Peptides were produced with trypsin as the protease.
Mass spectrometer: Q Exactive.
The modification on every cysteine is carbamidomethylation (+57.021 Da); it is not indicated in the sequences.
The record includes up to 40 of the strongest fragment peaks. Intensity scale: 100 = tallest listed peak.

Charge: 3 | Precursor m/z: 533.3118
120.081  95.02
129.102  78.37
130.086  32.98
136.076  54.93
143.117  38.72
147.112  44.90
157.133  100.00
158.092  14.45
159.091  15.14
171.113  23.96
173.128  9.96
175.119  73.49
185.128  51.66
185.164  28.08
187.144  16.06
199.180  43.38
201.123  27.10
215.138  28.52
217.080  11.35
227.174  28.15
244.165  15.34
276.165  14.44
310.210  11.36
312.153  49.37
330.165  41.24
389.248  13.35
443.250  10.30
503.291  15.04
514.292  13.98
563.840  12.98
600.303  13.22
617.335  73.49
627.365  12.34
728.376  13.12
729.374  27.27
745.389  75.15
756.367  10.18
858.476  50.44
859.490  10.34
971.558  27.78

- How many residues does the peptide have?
  The peptide has 14 residues.

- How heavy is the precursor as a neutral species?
  It is 1596.914 Da, since (m/z − 1.00728) × 3 gives that value.

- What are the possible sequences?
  {"ALLDTLLLQNNLTR": "99%"}

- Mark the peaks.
  175.119 y1; 276.165 y2; 389.248 y3; 503.291 y4; 617.335 y5; 745.389 y6; 858.476 y7; 971.558 y8; 185.128 b2; 514.292 b5; 627.365 b6; 158.092 y1-NH3; 600.303 y5-NH3; 728.376 y6-NH3; 157.133 a2; 187.144 int. TL-CO; 199.180 int. LL-CO; 215.138 int. TL; 217.080 int. DT; 227.174 int. LL; 312.153 int. LDT-H2O; 330.165 int. LDT; 443.250 int. LLDT

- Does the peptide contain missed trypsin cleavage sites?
  No.

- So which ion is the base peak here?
  Ion: a2. m/z: 157.133. Corresponds to the first 2 residues (AL), charge 1+, minus CO.